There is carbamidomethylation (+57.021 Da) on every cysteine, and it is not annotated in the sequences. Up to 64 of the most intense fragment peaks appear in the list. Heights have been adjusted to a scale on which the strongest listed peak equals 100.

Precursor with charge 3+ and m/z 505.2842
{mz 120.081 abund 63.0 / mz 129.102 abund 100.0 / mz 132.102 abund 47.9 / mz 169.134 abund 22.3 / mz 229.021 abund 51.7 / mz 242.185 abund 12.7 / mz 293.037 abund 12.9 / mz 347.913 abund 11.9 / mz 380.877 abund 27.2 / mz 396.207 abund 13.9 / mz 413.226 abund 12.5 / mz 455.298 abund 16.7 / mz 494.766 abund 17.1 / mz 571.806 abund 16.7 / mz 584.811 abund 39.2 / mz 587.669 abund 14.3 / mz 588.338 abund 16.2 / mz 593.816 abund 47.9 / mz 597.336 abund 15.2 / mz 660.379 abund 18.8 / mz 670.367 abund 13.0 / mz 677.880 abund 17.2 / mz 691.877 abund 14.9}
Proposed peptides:
1. KIGGVTERM[+15.9949]PTPVI: 0.90
Modified residues: oxidation on M9; Chemical formula: C66H116N18O20S; Neutral mass: 1512.831 Da
Identified fragments:
132.102  y1
242.185  b2
455.298  b5
494.766  b9^2
584.811  b11-H2O^2
593.816  b11^2
691.877  b13^2

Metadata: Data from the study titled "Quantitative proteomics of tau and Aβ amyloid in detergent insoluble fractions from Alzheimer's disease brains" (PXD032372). The sample was obtained from Homo sapiens. Recorded for this sample: material: frontal cortex; clinical group: Alzheimer's disease. The proteins underwent Lys-N digestion. The spectra come from Orbitrap Eclipse, and fragmentation was by HCD.